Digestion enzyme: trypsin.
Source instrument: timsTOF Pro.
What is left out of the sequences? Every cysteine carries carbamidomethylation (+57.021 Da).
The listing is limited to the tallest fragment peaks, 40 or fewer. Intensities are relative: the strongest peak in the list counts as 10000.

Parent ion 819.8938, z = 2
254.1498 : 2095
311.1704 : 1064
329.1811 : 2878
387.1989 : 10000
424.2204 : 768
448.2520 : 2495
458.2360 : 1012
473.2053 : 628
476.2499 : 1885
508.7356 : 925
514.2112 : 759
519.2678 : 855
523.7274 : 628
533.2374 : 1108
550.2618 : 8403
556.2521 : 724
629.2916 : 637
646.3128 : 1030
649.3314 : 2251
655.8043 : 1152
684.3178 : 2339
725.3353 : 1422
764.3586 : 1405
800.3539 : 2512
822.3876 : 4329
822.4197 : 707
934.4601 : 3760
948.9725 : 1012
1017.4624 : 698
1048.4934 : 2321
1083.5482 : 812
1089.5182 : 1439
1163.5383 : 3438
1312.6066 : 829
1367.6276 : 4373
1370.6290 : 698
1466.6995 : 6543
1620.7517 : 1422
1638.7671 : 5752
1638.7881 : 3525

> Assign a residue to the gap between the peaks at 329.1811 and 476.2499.
With a residue mass of 147.0684, phenylalanine (F) matches the gap of 147.0688.

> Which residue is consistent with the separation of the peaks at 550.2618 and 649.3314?
Delta = 99.0696; match: valine (V) (residue mass 99.0684).

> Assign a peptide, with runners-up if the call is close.
* ATVGFN[Deamidated]NIGDVYPDR: 95%
* ATVGFNN[Deamidated]IGDVYPDR: 5%
Positional isomers that this scan does not fully resolve.

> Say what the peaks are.
b3-H2O 254.1498 | b4-H2O 311.1704 | b4 329.1811 | y3 387.1989 | a5 448.2520 | b5-H2O 458.2360 | b5 476.2499 | y4-NH3 533.2374 | y4 550.2618 | y5 649.3314 | y11++ 655.8043 | y12++ 684.3178 | y13-NH3++ 725.3353 | y6 764.3586 | y8 934.4601 | y9 1048.4934 | b11 1089.5182 | y10 1163.5383 | y12 1367.6276 | y13 1466.6995 | precursor 1638.7671

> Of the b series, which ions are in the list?
b4, b5 and b11.

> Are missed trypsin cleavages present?
No missed cleavages.